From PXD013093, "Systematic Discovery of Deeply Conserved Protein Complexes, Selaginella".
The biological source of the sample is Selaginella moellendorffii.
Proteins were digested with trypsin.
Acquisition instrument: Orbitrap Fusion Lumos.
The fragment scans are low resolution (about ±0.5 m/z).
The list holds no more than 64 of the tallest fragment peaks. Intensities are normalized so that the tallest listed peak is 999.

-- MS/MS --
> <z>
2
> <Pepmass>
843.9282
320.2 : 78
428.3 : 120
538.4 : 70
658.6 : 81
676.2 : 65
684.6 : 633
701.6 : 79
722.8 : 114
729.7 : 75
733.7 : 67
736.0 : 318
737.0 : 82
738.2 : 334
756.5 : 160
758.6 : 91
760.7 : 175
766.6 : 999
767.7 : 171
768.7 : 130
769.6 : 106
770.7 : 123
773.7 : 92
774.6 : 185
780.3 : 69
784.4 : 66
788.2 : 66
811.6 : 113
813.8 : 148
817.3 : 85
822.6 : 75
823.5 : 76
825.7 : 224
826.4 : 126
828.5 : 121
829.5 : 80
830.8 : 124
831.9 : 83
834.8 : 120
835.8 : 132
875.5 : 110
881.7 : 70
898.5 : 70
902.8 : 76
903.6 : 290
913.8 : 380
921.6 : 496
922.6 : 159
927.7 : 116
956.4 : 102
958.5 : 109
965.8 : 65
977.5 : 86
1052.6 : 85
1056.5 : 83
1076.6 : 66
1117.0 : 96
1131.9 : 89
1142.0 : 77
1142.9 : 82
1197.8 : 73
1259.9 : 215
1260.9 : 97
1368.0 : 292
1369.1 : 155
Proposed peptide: TW(diox)PEDLFPLQPVGR (uncertain, 40%)
Neutral mass: 1685.842 Da
Peak identities:
m/z 320.2: b2
m/z 428.3: y4
m/z 538.4: y5-H2O
m/z 684.6: y12²⁺
m/z 756.5: b6-H2O
m/z 766.6: y7
m/z 767.7: y7+i
m/z 774.6: b6
m/z 903.6: b7-H2O
m/z 913.8: y8
m/z 921.6: b7
m/z 922.6: b7+i
m/z 1131.9: b9
m/z 1142.0: y10
m/z 1259.9: b10
m/z 1260.9: b10+i
m/z 1368.0: y12
m/z 1369.1: y12+i